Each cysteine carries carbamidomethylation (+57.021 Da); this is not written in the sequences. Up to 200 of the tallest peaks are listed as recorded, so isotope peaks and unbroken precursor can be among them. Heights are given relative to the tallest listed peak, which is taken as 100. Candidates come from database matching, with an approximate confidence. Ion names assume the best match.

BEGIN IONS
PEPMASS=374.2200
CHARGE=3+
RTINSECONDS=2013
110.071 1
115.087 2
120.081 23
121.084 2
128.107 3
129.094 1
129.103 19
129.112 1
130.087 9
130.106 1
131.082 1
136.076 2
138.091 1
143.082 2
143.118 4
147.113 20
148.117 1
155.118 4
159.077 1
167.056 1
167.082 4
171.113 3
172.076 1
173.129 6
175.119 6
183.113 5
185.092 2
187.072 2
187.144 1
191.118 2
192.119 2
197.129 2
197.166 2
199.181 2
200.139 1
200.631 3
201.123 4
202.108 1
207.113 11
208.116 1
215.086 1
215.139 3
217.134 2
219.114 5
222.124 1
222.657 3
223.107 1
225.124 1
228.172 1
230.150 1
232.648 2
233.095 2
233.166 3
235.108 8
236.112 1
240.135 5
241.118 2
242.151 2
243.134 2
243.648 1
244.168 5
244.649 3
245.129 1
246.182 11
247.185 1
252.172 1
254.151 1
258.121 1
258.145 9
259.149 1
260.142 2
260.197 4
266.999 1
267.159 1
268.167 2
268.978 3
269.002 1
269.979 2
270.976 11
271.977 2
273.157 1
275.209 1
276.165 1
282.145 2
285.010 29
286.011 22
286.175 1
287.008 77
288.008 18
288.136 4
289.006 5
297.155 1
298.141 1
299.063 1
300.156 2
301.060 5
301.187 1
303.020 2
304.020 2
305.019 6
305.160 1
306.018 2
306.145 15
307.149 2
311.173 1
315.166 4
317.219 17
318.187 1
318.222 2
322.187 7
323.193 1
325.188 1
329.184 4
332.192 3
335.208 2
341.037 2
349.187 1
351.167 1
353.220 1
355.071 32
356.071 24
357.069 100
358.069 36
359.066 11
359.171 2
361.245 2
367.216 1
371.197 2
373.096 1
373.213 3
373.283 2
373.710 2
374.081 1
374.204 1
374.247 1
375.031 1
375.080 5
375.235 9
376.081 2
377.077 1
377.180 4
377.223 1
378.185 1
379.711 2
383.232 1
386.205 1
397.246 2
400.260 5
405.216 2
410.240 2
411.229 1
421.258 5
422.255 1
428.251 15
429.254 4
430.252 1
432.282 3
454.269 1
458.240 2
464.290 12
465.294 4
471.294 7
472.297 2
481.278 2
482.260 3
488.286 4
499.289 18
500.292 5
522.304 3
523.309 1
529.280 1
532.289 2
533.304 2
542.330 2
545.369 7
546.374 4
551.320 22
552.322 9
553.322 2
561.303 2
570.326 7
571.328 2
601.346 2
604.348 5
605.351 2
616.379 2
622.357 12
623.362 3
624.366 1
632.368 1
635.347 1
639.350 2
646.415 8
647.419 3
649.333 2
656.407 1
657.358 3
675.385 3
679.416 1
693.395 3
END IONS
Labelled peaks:
- 120.081: imm. F
- 121.084: imm. F isotope
- 129.103: y1-H2O
- 130.087: y1-NH3
- 130.106: y1-H2O isotope
- 147.113: y1
- 148.117: y1 isotope
- 228.172: y2-H2O
- 230.150: a2
- 232.648: y4++
- 240.135: b2-H2O
- 241.118: b2-NH3
- 242.151: internal GIA
- 246.182: y2
- 247.185: y2 isotope
- 258.145: b2
- 259.149: b2 isotope
- 267.159: y5-H2O++
- 276.165: y5++
- 282.145: internal EGI-H2O
- 288.136: internal ASF-H2O
- 297.155: b3-H2O
- 298.141: b3-NH3
- 300.156: internal EGI
- 306.145: internal ASF
- 307.149: internal ASF isotope
- 315.166: b3
- 317.219: y3
- 318.222: y3 isotope
- 329.184: b7++
- 377.180: internal AASF
- 378.185: internal AASF isotope
- 400.260: a4
- 405.216: internal SFAV
- 410.240: b4-H2O
- 411.229: b4-NH3
- 428.251: b4
- 429.254: b4 isotope
- 464.290: y4
- 465.294: y4 isotope
- 471.294: a5
- 472.297: a5 isotope
- 481.278: b5-H2O
- 482.260: b5-NH3
- 499.289: b5
- 500.292: b5 isotope
- 533.304: y5-H2O
- 542.330: a6
- 551.320: y5
- 552.322: y5 isotope
- 553.322: y5 2nd isotope
- 570.326: b6
- 571.328: b6 isotope
- 604.348: y6-H2O
- 605.351: y6-H2O isotope
- 622.357: y6
- 623.362: y6 isotope
- 624.366: y6 2nd isotope
- 639.350: b7-H2O
- 657.358: b7
- 675.385: y7-H2O
- 693.395: y7
Possible peptides:
- KEGIAASFAVK - 0.99
Modified residues: none; Chemical formula: C51H85N13O15; Precursor error: +8.3 ppm; Share of listed intensity explained: 34%; From protein: eIF5-mimic protein 1 (BZW2, Q9Y6E2); Protein positions: 179-189; Taxon: Homo sapiens; Precursor neutral mass: 1119.638 Da

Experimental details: The sample material stems from Homo sapiens. Method used for fragmentation: HCD.